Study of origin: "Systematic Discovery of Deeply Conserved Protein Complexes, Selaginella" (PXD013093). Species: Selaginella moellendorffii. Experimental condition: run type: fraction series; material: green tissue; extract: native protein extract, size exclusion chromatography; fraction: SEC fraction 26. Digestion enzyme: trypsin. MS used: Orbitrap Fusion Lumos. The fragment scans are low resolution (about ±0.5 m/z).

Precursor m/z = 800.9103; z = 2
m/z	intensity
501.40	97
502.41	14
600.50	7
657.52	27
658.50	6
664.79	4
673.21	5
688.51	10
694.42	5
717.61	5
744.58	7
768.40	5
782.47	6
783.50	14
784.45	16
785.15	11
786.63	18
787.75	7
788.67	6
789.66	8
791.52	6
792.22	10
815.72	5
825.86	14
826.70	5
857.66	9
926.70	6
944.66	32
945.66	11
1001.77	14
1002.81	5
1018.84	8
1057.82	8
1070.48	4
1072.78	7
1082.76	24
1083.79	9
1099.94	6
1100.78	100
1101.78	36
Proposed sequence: DVTDLLSAEGVPQEK, almost certain, 99%
Modifications: none; Monoisotopic mass: 1599.7992 Da; Error: +4.3 ppm; Residues whose order the peaks leave open: D1-L5, E9-G10, P12-K15
Fragment annotation: y(4) 501.40; y(4) isotope 502.41; y(5) 600.50; y(6) or b(6) 657.52; b(7) 744.58; y(7) 786.63; y(7) isotope 787.75; precursor-H2O++ 792.22; b(8) 815.72; y(8) 857.66; y(9) 944.66; y(9) isotope 945.66; b(10) 1001.77; b(10) isotope 1002.81; y(10) 1057.82; a(11) 1072.78; b(11)-H2O 1082.76; b(11)-H2O isotope 1083.79; b(11) 1100.78; b(11) isotope 1101.78